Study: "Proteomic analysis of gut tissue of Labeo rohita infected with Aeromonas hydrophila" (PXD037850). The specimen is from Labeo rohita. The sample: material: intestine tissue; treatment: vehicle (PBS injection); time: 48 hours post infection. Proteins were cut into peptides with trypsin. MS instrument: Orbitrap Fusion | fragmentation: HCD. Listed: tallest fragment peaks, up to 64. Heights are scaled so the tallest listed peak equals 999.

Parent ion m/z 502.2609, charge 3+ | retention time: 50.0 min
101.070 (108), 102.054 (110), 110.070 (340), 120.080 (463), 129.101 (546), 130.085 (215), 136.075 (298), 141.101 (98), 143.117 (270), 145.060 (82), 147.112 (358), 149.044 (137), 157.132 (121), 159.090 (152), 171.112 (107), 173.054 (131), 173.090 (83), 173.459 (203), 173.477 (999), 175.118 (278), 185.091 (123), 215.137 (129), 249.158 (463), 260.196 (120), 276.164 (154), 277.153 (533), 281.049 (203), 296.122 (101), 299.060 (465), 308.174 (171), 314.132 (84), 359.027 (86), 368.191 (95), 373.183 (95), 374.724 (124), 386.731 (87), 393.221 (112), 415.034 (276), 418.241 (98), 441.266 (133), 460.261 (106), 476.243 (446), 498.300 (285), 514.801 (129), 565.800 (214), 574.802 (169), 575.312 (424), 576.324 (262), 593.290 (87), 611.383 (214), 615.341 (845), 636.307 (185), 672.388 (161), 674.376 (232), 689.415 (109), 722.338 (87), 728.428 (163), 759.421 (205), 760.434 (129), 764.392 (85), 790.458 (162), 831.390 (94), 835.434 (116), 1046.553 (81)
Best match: DGASKPFQVVAETR [high]
PTMs: none | Error: -4.8 ppm | Intensity explained: 19% | Bond coverage: 7 of 13 | Measured neutral mass: 1503.761 Da | Order not shown by the fragments: D1-G2, A3-K5, P6-Q8, A11-E12
Assigned peaks: 175.118 y1, 276.164 y2, 476.243 y4, 575.312 y5, 674.376 y6, 1046.553 y9, 173.054 b2, 831.390 b8, 145.060 a2, 101.070 imm. Q, 102.054 imm. E, 120.080 imm. F